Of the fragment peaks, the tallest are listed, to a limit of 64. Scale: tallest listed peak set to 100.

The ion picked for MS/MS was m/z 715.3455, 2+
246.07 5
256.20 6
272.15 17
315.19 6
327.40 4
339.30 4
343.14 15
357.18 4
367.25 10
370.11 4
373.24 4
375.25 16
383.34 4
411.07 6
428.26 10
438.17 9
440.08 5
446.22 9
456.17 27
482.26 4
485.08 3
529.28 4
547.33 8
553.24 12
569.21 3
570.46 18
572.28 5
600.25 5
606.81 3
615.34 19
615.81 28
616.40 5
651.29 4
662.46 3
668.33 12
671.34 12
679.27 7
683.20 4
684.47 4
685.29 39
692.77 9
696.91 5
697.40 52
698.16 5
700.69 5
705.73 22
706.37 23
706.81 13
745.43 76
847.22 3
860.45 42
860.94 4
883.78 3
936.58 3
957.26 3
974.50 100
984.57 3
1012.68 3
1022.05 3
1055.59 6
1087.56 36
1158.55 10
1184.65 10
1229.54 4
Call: AEAALNDPTTAEAR - 99%
PTMs: none
Elemental formula: C58H96N18O24
Precursor mass error: -5.6 ppm
Explained intensity: 68%
Protein match: histidine kinase (AB1Y20_010447, A0AB34IPK4)
Taxon: Prymnesium parvum
Neutral mass: 1428.676 Da
Explained peaks:
246.07: y2
272.15: b3
315.19: a4
343.14: b4
357.18: y3-H2O
373.24: y7++
375.25: y3
428.26: a5 or y4-H2O
438.17: b5-H2O
446.22: y4
456.17: b5
529.28: y5-H2O
547.33: y5
553.24: b6-NH3
570.46: b6
615.81: y12++
668.33: b7-NH3
685.29: b7
706.37: precursor-H2O++
745.43: y7
860.45: y8
974.50: y9
984.57: b10
1055.59: b11
1087.56: y10
1158.55: y11
1184.65: b12
1229.54: y12

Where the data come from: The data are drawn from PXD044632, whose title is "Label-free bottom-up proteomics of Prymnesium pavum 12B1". The sample originates from Prymnesium parvum. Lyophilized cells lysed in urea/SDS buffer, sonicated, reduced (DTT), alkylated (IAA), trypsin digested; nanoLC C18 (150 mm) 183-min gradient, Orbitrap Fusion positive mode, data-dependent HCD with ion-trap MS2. The sample: strain: 12B1; material: lyophilized cell pellet; extract: tryptic peptides (urea/SDS lysate). Proteolysis was carried out with trypsin. Precursors were fragmented using CID; instrument: Orbitrap Fusion. Fragment masses are of low resolution, good to about 0.5 m/z.